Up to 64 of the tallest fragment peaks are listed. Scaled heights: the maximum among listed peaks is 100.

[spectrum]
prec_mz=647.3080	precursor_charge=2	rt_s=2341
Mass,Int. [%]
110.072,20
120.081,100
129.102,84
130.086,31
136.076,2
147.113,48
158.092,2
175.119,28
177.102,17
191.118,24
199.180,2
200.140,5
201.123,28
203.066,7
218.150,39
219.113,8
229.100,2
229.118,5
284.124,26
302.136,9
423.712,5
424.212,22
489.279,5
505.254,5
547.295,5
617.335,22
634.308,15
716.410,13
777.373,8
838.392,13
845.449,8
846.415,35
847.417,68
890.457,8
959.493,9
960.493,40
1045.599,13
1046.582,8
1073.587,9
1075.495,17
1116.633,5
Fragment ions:
* 175.119 = y1 +R
* 489.279 = y4 +VQS
* 617.335 = y5 +Q
* 716.410 = y6 +V
* 845.449 = y7 +E
* 1075.495 = y9 +DD
* 219.113 = b2 +FA
* 158.092 = y1-NH3
* 191.118 = a2
* 120.081 = Imm-F
What it could be:
* FADDEVQVQSR (0.99)
Mods: none; Error: +1.4 ppm; Matched intensity: 28%; Bond coverage: 6 of 10; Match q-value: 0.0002; Neutral mass: 1292.601 Da; Order not fixed by the main ion series: F1-A2, V8-S10

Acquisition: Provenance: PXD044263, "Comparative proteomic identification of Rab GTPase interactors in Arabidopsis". Source species: Arabidopsis thaliana. Sample conditions: strain: Col-0; material: roots; treatment: naphthyl acetic acid; dose: 5 µM; time: 3 days after treatment (17 days growth); medium: 0.3x Murashige and Skoog, 1% sucrose, liquid; extract: anti-GFP co-immunoprecipitation of crosslinked microsomes. Peptides were produced with trypsin as the protease. Measurements were performed with Q Exactive as the instrument.